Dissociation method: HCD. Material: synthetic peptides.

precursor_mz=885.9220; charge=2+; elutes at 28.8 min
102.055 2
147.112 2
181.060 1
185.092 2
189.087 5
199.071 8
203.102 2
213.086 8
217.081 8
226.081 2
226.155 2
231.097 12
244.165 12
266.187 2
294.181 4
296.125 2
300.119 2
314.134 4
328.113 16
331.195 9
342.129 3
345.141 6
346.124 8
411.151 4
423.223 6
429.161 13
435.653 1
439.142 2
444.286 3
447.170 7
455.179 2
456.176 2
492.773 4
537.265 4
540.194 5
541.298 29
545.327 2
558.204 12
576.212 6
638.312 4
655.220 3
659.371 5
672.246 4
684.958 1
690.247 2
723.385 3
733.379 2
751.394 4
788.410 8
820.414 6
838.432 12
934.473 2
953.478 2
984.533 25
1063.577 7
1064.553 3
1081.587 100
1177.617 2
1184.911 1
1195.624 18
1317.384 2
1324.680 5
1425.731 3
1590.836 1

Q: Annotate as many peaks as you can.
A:
m/z 102.055: Imm-E
m/z 147.112: y1
m/z 185.092: internal SP
m/z 189.087: a2
m/z 199.071: b2-H2O
m/z 203.102: internal TE-CO
m/z 213.086: internal TE-H2O
m/z 217.081: b2
m/z 226.155: y2-H2O
m/z 231.097: internal TE
m/z 244.165: y2
m/z 294.181: internal PPV
m/z 328.113: b3-H2O
m/z 331.195: y3
m/z 345.141: internal TEN
m/z 346.124: b3
m/z 423.223: internal PPVE
m/z 429.161: b4-H2O
m/z 444.286: y4
m/z 447.170: b4
m/z 492.773: y9 2+
m/z 537.265: internal PPVEN
m/z 541.298: y10 2+
m/z 545.327: y5
m/z 558.204: b5-H2O
m/z 576.212: b5
m/z 638.312: internal PPVENT
m/z 659.371: y6
m/z 672.246: b6-H2O
m/z 690.247: b6
m/z 788.410: y7
m/z 984.533: y9
m/z 1063.577: y10-H2O
m/z 1064.553: y10-NH3
m/z 1081.587: y10
m/z 1177.617: y11-H2O
m/z 1195.624: y11
m/z 1324.680: y12
m/z 1425.731: y13

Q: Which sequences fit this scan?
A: DTETENPPVENTLSPK
Confidence: 99%

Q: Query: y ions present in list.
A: y1, y2, y3, y4, y5, y6, y7, y9, y10, y11, y12 and y13.

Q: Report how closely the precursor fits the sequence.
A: The calculated m/z comes out at 885.9232, for an error of -1.4 ppm.